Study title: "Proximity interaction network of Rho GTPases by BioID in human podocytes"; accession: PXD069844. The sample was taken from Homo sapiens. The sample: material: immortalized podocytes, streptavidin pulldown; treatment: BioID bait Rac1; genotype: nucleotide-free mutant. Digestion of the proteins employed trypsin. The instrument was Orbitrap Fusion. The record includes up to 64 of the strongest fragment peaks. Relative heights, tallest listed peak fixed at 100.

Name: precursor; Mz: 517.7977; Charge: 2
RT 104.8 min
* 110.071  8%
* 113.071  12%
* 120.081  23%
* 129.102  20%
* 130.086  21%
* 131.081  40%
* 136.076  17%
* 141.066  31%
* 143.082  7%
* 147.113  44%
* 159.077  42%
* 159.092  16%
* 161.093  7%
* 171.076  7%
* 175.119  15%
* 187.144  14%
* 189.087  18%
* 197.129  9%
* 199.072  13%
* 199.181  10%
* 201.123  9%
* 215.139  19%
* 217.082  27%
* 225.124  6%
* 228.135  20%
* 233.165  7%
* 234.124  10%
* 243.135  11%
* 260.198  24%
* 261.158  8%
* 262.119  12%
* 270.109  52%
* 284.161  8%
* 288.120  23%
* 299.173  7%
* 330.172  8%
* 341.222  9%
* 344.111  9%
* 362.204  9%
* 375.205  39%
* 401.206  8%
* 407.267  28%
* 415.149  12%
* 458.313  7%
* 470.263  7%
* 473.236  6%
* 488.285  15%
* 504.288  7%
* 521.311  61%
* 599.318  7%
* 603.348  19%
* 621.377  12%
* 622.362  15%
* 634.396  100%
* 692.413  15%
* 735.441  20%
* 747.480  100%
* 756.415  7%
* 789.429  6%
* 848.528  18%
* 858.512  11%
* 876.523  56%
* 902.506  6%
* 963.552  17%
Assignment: ASELLNFIK
Match confidence: 0.99
Molecular formula: C48H79N11O14; Monoisotopic mass: 1033.5808 Da; Mass error: +0.0 ppm; Cleavages seen: 8 of 8; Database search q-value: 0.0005; Neutral mass: 1033.581 Da; Specificity: one end was not made by the enzyme; Stretches of unproven order: none
Peak assignments:
immonium F 120.081
y1-H2O 129.102
y1-NH3 130.086
a2 131.081
b2-H2O 141.066
y1 147.113
b2 159.077
int SE-CO 189.087
int SE-H2O 199.072
int EL-CO 215.139
int SE 217.082
int EL-H2O 225.124
int LN 228.135
int NF-CO 234.124
int EL 243.135
y2 260.198
y4^2+ 261.158
int NF 262.119
b3-H2O 270.109
b3 288.120
int LLN 341.222
int LNF 375.205
b4 401.206
y3 407.267
int ELLN 470.263
int LLNF 488.285
y4-NH3 504.288
y4 521.311
y5 634.396
y6 747.480
y7-H2O 858.512
y7 876.523
y8 963.552